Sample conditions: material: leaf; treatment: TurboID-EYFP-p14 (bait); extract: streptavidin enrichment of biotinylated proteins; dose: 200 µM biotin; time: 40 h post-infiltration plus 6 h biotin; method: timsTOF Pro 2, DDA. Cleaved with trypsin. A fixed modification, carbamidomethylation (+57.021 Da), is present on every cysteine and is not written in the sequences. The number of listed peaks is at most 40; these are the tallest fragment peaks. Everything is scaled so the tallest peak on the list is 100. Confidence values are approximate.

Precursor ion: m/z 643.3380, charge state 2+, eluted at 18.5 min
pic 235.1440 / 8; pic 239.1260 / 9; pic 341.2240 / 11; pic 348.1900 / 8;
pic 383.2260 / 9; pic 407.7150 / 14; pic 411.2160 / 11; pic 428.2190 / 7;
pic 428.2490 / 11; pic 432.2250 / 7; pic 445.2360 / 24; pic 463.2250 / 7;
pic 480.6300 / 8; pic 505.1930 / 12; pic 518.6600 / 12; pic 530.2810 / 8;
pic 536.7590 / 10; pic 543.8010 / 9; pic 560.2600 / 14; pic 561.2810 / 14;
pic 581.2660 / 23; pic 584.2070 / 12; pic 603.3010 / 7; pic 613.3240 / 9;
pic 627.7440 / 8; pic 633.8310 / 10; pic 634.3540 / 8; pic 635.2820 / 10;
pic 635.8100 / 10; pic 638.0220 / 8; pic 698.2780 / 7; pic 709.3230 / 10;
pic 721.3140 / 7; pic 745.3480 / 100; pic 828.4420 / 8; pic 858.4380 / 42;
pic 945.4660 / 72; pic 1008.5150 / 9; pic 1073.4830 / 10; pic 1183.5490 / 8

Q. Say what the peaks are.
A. y3+ +NSK 348.1900, y4+ +P 445.2360, y5+ +D 560.2600, y7+ +GQ 745.3480, y8+ +I 858.4380, y9+ +S 945.4660, b3+ +INI 341.2240, b4+ +S 428.2490, y4-NH3+ 428.2190, b4-NH3+ 411.2160

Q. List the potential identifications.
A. INISIGQDPNSK 99%

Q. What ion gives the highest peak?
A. At m/z 745.3480: y7+, corresponding to the last 7 residues (GQDPNSK), charge 1+.

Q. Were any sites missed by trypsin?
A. No missed cleavages.

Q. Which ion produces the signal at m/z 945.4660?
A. The annotation at m/z 945.4660 is y9+, which stands for the last 9 residues (SIGQDPNSK), charge 1+.

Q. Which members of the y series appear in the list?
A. y3, y4, y5, y7, y8 and y9.